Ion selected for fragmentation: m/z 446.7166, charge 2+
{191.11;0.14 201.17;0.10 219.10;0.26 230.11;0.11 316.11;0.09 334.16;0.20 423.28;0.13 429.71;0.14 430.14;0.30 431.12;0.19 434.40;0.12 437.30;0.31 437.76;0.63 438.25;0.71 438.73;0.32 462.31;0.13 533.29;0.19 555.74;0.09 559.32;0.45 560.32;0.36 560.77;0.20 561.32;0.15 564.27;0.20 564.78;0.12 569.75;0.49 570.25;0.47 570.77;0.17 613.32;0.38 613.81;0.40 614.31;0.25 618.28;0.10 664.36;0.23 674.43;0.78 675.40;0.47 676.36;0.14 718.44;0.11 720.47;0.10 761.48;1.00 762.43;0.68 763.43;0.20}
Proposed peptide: MSDPAMIK
Probability: 0.98
Chemical formula: C37H65N9O12S2; Explained intensity: 33%; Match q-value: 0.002; Species: Bifidobacterium longum; Order not shown by the fragments: A5-K8
Labelled peaks: 462.31: y4; 559.32: y5; 674.43: y6; 761.48: y7; 219.10: b2; 334.16: b3; 201.17: b2-H2O; 316.11: b3-H2O; 191.11: a2; 437.76: prec-H2O++

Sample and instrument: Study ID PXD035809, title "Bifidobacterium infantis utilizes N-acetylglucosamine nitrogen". The study's record names Bifidobacterium longum subsp. infantis and Bifidobacterium longum subsp. infantis ATCC 15697 = JCM 1222 = DSM 20088. Conditions of this sample: strain: ATCC 15697 (UMA 272); material: cells; medium: modified MRS with L-cysteine 0.03% and N-acetylglucosamine 2%; treatment: 15N-labeled N-acetylglucosamine; time: mid-exponential phase. Proteins were subjected to digestion with trypsin. Instrument: Orbitrap Fusion. Fragments were measured at unit resolution, so match them within 0.5 m/z.